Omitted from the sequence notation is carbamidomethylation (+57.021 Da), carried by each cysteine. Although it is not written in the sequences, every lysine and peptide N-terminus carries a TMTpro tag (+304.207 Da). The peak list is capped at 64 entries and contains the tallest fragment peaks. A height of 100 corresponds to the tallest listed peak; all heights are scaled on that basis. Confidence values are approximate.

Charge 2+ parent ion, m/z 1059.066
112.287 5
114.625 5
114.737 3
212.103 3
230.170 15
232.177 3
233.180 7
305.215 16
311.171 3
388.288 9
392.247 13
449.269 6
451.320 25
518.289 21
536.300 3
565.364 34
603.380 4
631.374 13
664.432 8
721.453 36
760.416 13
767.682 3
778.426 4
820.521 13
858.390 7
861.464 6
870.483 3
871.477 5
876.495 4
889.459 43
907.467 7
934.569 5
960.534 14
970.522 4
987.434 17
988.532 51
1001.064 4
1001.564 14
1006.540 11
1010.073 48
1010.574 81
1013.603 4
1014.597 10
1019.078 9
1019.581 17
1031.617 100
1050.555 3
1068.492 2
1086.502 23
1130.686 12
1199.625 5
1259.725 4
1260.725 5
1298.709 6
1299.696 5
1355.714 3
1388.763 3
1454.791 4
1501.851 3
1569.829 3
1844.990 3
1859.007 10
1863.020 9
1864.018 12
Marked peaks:
451.320: y1
565.364: y2
664.432: y3
721.453: y4
820.521: y5
934.569: y6
1031.617: y7
1130.686: y8
1259.725: y9
1388.763: y10
1501.851: y11
392.247: b1
449.269: b2
858.390: b5
987.434: b6
1086.502: b7
1014.597: y7-NH3
518.289: b3-H3PO4
631.374: b4-H3PO4
760.416: b5-H3PO4
889.459: b6-H3PO4
988.532: b7-H3PO4
1068.492: b7-H2O
1199.625: b9-H3PO4
1355.714: b11-H3PO4
1454.791: b12-H3PO4
1010.073: prec-H3PO4(2+)
1050.555: prec-NH3(2+)
212.103: internal PN
311.171: internal VPN
305.215: intact tag
1010.574: prec-H3PO4(2+) 13C
1260.725: y9 13C
Likeliest peptide: SGS[+79.9663]LEEVPNVGVNK
Confidence in the match: 99%
Modifications: phosphorylation on S3
Chemical formula: C76[13C]14H152N19[15N]4O32P
Calculated mass: 2116.1062 Da
Share of listed intensity explained: 75%
Bond coverage: 13 of 13
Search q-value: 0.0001
Species: Mus musculus
Precursor neutral mass: 2116.117 Da
Residues whose order the peaks leave open: none

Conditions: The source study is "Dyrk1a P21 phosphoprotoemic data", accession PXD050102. Sample origin: Mus musculus. Sample conditions: material: whole brain; time: postnatal day 21; extract: phosphopeptide immunoaffinity enrichment. The proteins underwent trypsin digestion. Acquisition details: instrument Orbitrap Fusion, fragmentation HCD.